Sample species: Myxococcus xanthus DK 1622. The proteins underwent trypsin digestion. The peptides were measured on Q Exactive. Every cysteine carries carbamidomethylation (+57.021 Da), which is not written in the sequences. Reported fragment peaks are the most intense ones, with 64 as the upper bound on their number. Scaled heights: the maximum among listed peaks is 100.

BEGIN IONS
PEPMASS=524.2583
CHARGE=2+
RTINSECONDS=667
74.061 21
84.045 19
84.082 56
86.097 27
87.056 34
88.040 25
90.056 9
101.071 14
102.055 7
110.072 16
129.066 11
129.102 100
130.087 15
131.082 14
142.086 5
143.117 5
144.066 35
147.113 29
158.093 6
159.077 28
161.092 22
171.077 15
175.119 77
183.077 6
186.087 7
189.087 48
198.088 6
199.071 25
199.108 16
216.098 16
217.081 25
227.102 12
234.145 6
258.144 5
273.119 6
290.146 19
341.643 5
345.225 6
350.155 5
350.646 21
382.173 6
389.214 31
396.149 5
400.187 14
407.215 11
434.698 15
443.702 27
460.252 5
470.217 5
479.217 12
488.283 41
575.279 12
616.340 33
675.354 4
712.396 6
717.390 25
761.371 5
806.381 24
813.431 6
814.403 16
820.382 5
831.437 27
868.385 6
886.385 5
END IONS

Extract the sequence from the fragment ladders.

With m/z 524.2583 and charge 2+, the precursor has a neutral mass of 1046.502 Da.

Series: y; read from: C-terminus; start: water plus a proton (19.018):
y1 175.119: +156.101 = R
y2 290.146: +115.027 = D
y3 389.214: +99.068 = V
y4 488.283: +99.069 = V
y5 616.340: +128.057 = Q
y6 717.390: +101.050 = T
y7 831.437: +114.047 = N
Step from the last y ion to MH+: 216.07 = possibly D + T, or E + S (order not shown)

That gives (216.07 Da)NTQVVDR; these steps do not settle the rest.

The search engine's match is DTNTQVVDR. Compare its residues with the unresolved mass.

DT weighs 216.075, for the gap of 216.07.
The whole peptide comes to 1046.499 Da, against 1046.502 measured.

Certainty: confident, 99%
Ions assigned:
Imm-T: 74.061
Imm-Q-NH3: 84.045
Imm-N: 87.056
a1: 88.040
Imm-Q: 101.071
y1-NH3: 158.093
y1: 175.119
a2: 189.087
b2-H2O: 199.071
b2: 217.081
y2-NH3: 273.119
y2: 290.146
y3: 389.214
y7-H2O^2: 407.215
y4: 488.283
y5: 616.340
y6: 717.390
y7-NH3: 814.403
y7: 831.437